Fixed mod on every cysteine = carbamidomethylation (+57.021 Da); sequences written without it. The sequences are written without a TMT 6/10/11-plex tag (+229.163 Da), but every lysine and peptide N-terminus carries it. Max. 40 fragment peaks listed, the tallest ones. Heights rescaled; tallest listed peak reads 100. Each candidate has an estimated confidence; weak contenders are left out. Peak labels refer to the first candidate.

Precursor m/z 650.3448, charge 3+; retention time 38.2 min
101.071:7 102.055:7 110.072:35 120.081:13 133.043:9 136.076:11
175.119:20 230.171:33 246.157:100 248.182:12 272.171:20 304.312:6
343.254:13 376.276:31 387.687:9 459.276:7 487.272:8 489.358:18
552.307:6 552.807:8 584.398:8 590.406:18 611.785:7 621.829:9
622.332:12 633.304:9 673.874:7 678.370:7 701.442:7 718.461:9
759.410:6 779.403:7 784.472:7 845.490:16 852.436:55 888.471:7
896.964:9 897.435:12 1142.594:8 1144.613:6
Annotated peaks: y1 +R 175.119; y2 +A 246.157; y6(2+) 387.687; y10(2+) 611.785; b1 +L 343.254; b6 784.472; b13(2+) 852.436; Imm-E 102.055; Imm-C(cam) 133.043; Imm-Y 136.076; tag ion 230.171
Peptide: LLAAEGLYDRPCDAR
Confidence: 0.90
Other candidates: none found
Calculated mass: 1948.0039 Da; Intensity explained: 45%; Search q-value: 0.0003; From protein: C2 calcium-dependent domain containing 4C (C2cd4c, A0ABK0LDH7); Location: 327-341; Measured neutral mass: 1948.013 Da

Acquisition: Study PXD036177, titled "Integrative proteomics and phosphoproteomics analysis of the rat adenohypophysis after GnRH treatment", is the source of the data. Species sampled: Rattus norvegicus. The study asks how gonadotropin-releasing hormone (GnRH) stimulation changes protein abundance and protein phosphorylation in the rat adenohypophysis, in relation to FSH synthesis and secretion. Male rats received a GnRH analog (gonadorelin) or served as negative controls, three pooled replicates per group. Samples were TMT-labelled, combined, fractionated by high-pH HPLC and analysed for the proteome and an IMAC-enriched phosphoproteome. Conditions of this sample: material: adenohypophysis; multiplexed conditions: negative control and GnRH (gonadorelin) treated. Enzyme used for proteolysis: trypsin. Fragmentation by HCD; spectra measured on Q Exactive HF.